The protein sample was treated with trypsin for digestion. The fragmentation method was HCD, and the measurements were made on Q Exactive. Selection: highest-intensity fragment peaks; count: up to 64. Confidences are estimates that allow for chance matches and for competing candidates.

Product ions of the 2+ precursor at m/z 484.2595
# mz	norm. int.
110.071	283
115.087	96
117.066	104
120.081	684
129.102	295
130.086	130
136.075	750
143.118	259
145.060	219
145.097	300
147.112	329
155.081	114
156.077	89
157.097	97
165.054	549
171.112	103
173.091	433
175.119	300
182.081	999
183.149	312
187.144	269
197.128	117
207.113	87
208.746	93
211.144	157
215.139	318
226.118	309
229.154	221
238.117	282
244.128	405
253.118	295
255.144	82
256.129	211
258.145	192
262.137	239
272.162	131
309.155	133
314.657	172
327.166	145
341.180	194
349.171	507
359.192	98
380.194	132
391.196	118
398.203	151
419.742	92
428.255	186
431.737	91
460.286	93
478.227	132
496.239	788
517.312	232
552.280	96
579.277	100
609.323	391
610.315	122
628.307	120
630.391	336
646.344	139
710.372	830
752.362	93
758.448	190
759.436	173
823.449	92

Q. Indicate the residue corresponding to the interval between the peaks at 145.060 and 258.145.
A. Here the gap is 113.085, a match for leucine or isoleucine (L/I) with its residue mass of 113.084.

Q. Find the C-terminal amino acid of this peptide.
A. Lysine (K).

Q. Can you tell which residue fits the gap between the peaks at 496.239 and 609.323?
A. The two peaks differ by 113.084; this matches leucine or isoleucine (L/I), residue mass 113.084.

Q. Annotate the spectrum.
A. {"y1": 147.112, "y2": 262.137, "y3": 349.171, "y4": 496.239, "y5": 609.323, "y6": 710.372, "y7": 823.449, "b2": 145.060, "b3": 258.145, "b4": 359.192, "y1-H2O": 129.102, "y1-NH3": 130.086, "y2-H2O": 244.128, "y4-H2O": 478.227, "y8-H2O 2+": 431.737, "b4-H2O": 341.180, "a2": 117.066, "int(GLT)": 272.162, "F immonium": 120.081}

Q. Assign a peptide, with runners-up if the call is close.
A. SGLTIFSDK (prob. 99%)

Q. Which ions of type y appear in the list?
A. y1, y2, y3, y4, y5, y6 and y7.

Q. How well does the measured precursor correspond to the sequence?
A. The calculated m/z equals 484.2584; accordingly, the error equals +2.3 ppm.

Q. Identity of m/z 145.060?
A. m/z: 145.060 | Ion: b2 | Description: the first 2 residues (SG), charge 1+